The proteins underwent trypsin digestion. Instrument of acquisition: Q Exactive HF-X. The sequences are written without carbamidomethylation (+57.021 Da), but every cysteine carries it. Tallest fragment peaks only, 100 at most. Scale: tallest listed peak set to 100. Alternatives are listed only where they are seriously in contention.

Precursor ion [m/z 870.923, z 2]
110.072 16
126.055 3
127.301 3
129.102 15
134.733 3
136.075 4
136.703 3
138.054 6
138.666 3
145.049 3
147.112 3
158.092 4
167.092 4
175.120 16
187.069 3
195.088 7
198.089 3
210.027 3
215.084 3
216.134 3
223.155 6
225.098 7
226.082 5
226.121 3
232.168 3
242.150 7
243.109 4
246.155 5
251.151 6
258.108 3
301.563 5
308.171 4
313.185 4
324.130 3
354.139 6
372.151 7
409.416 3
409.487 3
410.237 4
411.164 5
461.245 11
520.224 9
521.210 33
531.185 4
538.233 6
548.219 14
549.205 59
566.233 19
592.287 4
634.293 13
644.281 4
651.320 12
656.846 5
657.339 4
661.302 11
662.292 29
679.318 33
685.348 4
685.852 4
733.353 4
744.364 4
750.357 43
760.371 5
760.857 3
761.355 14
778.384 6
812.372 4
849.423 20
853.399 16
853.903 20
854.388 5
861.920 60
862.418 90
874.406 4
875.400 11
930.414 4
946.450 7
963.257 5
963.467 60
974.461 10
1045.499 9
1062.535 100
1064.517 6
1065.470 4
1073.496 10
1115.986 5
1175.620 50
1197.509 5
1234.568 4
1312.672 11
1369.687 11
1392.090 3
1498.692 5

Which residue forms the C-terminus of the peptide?
Arginine, written R.

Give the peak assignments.
mz,ion
175.120,y1 +R
461.245,y4 +SAQ
592.287,y5 +M
750.357,y7 +AS
849.423,y8 +V
963.467,y9 +N
1175.620,y11 +IV
1312.672,y12 +H
656.846,y12(2+)
1369.687,y13 +G
685.348,y13(2+)
243.109,b2 +QN
372.151,b3 +E
566.233,b5 +GH
679.318,b6 +I
778.384,b7 +V
1062.535,b10 +NVA
158.092,y1-NH3
946.450,y9-NH3
225.098,b2-H2O
226.082,b2-NH3
354.139,b3-H2O
411.164,b4-H2O
548.219,b5-H2O
549.205,b5-NH3
661.302,b6-H2O
662.292,b6-NH3
760.371,b7-H2O
761.355,b7-NH3
874.406,b8-H2O
875.400,b8-NH3
974.461,b9-NH3
1045.499,b10-NH3
538.233,a5
651.320,a6
861.920,p-H2O(2+)
862.418,p-NH3(2+)
167.092,internal GH-CO
187.069,internal EG
195.088,internal GH
223.155,internal HI-CO
251.151,internal HI
308.171,internal GHI
313.185,internal VNV
324.130,internal EGH
110.072,imm H
685.852,y13(2+) isotope

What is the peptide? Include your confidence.
QNEGHIVNVASMSAQR
Confidence in the match: almost certain, 99%

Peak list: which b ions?
b2, b3, b5, b6, b7 and b10.

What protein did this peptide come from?
Short-chain dehydrogenase/reductase 3 (DPMN_072028, A0A9D3Z7U1, Dreissena polymorpha), residues 138 to 153.

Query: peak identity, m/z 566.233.
The signal at m/z 566.233 is annotated b5: the first 5 residues (QNEGH), charge 1+.

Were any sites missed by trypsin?
It has none.